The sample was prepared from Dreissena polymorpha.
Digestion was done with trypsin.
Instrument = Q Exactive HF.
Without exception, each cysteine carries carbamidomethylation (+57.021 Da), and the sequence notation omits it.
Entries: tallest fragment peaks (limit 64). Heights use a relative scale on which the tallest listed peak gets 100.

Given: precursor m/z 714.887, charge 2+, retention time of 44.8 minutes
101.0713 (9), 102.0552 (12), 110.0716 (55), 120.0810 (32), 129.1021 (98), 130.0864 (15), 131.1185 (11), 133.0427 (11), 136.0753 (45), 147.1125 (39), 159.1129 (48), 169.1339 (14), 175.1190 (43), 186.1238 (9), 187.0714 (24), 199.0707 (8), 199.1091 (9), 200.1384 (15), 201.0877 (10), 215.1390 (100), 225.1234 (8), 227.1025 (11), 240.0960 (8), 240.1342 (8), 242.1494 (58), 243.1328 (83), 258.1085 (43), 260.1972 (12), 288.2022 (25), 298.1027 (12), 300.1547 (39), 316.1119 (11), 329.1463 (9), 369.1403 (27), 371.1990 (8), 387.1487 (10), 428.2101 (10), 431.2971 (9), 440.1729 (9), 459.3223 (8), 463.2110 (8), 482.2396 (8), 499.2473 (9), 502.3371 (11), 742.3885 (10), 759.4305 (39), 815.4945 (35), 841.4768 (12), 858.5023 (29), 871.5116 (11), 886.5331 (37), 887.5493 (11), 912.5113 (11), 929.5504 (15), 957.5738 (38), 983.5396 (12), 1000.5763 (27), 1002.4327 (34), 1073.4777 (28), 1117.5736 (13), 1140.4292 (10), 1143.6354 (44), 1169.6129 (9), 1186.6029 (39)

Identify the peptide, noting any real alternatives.
1) IEGEAAVEQAK[Carbamyl]LK, highly likely, 90%

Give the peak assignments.
101.0713 immonium Q, 102.0552 immonium E, 129.1021 y1-H2O, 130.0864 y1-NH3, 147.1125 y1, 215.1390 a2, 225.1234 b2-H2O, 240.0960 int(GEA-H2O), 242.1494 int(AAV), 243.1328 b2, 258.1085 int(GEA), 260.1972 y2, 298.1027 int(EGE-H2O), 300.1547 b3, 316.1119 int(EGE), 329.1463 int(EQA), 387.1487 int(EGEA), 428.2101 int(AVEQ), 431.2971 y3, 502.3371 y4, 759.4305 y6, 841.4768 y7-NH3, 858.5023 y7, 912.5113 y8-NH3, 983.5396 y9-NH3, 1000.5763 y9, 1169.6129 y11-NH3

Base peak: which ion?
The peak at m/z 215.1390 is assigned to a2, which represents the first 2 residues (IE), charge 1+, minus CO.

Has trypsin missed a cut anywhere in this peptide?
The peptide contains none.